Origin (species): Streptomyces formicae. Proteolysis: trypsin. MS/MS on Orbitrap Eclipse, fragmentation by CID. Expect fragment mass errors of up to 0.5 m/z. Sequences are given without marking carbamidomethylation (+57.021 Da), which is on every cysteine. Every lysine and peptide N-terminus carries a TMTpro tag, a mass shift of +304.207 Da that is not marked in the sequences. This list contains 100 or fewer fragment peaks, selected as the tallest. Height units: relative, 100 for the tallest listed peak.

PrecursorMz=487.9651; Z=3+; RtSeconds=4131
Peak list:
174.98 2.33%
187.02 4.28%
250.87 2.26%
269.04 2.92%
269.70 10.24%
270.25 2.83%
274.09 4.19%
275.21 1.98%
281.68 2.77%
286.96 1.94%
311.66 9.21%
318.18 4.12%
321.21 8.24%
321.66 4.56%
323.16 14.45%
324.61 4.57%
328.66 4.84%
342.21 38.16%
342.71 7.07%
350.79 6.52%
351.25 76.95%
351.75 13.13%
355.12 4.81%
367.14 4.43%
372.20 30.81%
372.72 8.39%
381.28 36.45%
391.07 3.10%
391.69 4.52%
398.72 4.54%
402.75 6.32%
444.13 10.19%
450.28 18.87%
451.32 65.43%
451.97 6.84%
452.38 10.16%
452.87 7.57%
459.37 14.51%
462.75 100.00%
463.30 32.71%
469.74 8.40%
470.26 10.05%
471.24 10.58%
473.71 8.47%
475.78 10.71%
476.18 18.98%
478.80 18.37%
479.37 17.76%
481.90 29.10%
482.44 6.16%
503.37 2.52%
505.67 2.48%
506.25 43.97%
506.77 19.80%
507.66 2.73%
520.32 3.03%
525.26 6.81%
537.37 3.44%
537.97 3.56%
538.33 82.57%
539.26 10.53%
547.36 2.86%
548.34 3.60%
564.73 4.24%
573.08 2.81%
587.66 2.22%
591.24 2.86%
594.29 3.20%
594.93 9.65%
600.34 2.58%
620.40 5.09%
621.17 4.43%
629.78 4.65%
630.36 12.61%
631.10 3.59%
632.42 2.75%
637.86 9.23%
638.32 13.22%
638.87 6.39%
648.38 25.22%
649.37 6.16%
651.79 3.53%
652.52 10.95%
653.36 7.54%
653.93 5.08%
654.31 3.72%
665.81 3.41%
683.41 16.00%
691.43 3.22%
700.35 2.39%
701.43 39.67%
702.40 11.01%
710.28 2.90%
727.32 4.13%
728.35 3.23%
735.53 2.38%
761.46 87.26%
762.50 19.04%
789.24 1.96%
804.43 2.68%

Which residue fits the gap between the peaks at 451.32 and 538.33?
The interval measures 87.01 and matches serine (S), residue mass 87.03.

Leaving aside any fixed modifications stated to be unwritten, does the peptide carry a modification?
No, none.

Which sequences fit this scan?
{"IETIYSK": "99%"}

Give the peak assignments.
y2++: 269.70
y3++: 351.25
b4-H2O++: 372.20
b4++: 381.28
y1: 451.32
b5++: 462.75
b6++: 506.25
y2-H2O: 520.32
y2: 538.33
y2 M+1: 539.26
b2: 547.36
a3: 620.40
b3-H2O: 630.36
b3: 648.38
b3 M+1: 649.37
y3-H2O: 683.41
y3: 701.43
y3 M+1: 702.40
b4: 761.46
b4 M+1: 762.50

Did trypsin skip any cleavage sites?
Missed cleavages: none.